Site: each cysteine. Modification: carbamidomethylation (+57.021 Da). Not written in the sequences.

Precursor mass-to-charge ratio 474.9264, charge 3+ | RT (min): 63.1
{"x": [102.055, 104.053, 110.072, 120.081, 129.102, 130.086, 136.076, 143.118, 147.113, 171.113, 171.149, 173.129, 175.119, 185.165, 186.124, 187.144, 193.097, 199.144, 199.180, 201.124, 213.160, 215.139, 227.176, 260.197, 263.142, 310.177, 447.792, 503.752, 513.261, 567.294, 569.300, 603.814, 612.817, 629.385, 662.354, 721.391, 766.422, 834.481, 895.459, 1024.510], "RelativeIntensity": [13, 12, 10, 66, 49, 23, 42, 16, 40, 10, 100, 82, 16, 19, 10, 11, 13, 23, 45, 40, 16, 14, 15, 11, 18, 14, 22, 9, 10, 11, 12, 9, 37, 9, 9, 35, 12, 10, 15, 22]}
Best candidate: VVSLEEAKAWYK - confident, 99%
Molecular formula: C67H103N15O19
Error: +1.3 ppm
Explained intensity: 46%
Cleavages seen: 9 of 11
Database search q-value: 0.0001
Source protein: Fructose-bisphosphate aldolase (fba, A8B2U2)
Residues: 312-323
Peak assignments:
147.113	y1
310.177	y2
567.294	y4
766.422	y6
895.459	y7
1024.510	y8
569.300	y9(2+)
612.817	y10(2+)
662.354	y11(2+)
199.144	b2
129.102	y1-H2O
130.086	y1-NH3
503.752	y8-H2O(2+)
603.814	y10-H2O(2+)
171.149	a2
102.055	E immonium
136.076	Y immonium

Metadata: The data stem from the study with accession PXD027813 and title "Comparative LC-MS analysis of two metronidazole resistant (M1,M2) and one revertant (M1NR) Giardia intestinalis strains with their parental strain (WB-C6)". The sample analysed here came from Giardia lamblia ATCC 50803. The sample: material: trophozoite cells; medium: TYI-S-33; strain: WB-C6; genotype: parental, metronidazole sensitive. Peptides were produced with trypsin as the protease. MS2 spectra: HCD, acquired on Q Exactive Plus.